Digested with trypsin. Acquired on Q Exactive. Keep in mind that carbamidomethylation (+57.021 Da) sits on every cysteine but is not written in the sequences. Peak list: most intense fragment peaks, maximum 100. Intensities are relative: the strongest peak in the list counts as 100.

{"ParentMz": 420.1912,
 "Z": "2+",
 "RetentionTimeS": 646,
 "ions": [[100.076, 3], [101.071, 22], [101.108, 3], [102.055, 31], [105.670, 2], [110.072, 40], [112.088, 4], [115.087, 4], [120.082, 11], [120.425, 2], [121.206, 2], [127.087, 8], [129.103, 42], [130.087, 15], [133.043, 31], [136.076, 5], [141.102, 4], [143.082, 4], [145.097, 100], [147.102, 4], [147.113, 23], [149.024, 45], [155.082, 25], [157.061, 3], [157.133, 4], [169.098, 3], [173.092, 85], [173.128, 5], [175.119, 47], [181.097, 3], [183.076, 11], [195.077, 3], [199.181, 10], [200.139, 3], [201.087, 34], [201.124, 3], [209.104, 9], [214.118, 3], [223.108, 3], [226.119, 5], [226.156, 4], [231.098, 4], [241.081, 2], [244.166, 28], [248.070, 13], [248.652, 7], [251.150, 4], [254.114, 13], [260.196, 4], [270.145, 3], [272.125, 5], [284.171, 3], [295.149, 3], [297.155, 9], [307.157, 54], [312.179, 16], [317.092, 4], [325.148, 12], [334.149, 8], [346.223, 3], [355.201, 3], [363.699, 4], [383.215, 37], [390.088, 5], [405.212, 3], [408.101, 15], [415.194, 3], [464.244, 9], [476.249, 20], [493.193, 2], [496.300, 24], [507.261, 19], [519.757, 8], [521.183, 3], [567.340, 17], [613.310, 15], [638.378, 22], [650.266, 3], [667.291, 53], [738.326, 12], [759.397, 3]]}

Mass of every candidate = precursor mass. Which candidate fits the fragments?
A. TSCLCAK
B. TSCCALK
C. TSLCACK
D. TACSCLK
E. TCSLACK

Answer: D

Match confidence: 98%
Fragment assignments: immonium K 101.108 | y1-H2O 129.103 | y1-NH3 130.087 | immonium C(cam) 133.043 | a2 145.097 | y1 147.113 | b2-H2O 155.082 | b2 173.092 | y2 260.196 | y5++ 334.149 | CSC-H2O internal 390.088 | CSC internal 408.101 | y4 507.261 | CSCL internal 521.183 | y5-NH3 650.266 | y5 667.291 | y6 738.326